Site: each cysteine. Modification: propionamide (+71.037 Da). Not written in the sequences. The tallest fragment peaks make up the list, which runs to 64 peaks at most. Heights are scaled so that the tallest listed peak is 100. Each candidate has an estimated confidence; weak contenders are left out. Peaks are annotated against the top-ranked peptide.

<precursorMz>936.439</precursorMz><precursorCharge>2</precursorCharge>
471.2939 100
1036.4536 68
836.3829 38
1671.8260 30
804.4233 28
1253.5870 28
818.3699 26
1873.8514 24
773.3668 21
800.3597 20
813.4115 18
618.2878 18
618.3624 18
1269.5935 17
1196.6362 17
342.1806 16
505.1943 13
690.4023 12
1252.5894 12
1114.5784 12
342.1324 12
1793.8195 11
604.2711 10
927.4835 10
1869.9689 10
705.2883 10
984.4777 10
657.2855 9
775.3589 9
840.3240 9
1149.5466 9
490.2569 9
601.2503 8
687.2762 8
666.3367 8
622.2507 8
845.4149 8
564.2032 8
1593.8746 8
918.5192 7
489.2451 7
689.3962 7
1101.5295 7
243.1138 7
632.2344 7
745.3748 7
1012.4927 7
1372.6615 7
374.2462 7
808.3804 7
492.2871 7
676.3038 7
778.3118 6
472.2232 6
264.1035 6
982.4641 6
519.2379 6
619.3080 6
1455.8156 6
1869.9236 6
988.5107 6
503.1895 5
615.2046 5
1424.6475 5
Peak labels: 1036.4536 is y9, 836.3829 is b9, 818.3699 is b9-18, 705.2883 is b8-18, 840.3240 is y7, 1149.5466 is y10, 622.2507 is b7, 264.1035 is y2
Candidate sequences:
#1 SGMTTGSTLPVEGGFWAC	0.90
Formula: C81H122N20O27S2
Calculated mass: 1870.8230 Da
Matched intensity: 20%
Backbone bonds with an ion: 5 of 17
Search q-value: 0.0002
Species: Homo sapiens
Residues the ladder does not order: S1-S7, P10-V11, E12-W16, A17-C18

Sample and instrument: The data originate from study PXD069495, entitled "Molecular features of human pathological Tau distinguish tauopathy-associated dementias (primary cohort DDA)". The specimen is from Homo sapiens. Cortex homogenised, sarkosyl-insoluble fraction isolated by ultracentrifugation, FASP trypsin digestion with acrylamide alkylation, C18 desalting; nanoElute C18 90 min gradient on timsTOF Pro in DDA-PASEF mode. Sample details: material: cerebral cortex; clinical group: Alzheimer disease; extract: sarkosyl-insoluble fraction. Enzyme used for proteolysis: trypsin. These spectra were measured on timsTOF Pro.